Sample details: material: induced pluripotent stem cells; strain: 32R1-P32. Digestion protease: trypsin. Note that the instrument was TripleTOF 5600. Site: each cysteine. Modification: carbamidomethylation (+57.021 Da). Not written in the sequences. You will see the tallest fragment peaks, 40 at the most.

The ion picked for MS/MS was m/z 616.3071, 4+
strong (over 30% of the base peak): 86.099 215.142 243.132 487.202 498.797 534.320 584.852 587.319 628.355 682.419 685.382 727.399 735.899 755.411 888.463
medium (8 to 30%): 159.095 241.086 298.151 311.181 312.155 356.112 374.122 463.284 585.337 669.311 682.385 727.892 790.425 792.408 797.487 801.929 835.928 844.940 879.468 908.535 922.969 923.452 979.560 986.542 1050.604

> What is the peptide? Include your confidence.
LEEDISSSMTNSTAASRPPVTLR
Assignment confidence: almost certain, 99%

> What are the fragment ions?
* 682.419 = y6
* 463.284 = y8^2+
* 498.797 = y9^2+
* 534.320 = y10^2+
* 584.852 = y11^2+
* 628.355 = y12^2+
* 685.382 = y13^2+
* 735.899 = y14^2+
* 844.940 = y16^2+
* 888.463 = y17^2+
* 243.132 = b2
* 487.202 = b4
* 908.535 = y8-NH3
* 979.560 = y9-NH3
* 1050.604 = y10-NH3
* 727.399 = y14-NH3^2+
* 792.408 = y15-H2O^2+
* 835.928 = y16-H2O^2+
* 879.468 = y17-H2O^2+
* 922.969 = y18-H2O^2+
* 923.452 = y18-NH3^2+
* 669.311 = b6-H2O
* 215.142 = a2
* 86.099 = immonium L/I

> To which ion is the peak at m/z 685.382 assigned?
The peak at m/z 685.382 is the ion y13^2+, which here means the last 13 residues (NSTAASRPPVTLR), charge 2+.

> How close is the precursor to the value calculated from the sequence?
The calculated m/z comes out at 616.3102, for an error of -5.1 ppm.

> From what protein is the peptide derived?
Poly(rC)-binding protein 2 (PCBP2, Q15366), residues 79 to 101.

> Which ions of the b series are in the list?
b2 and b4.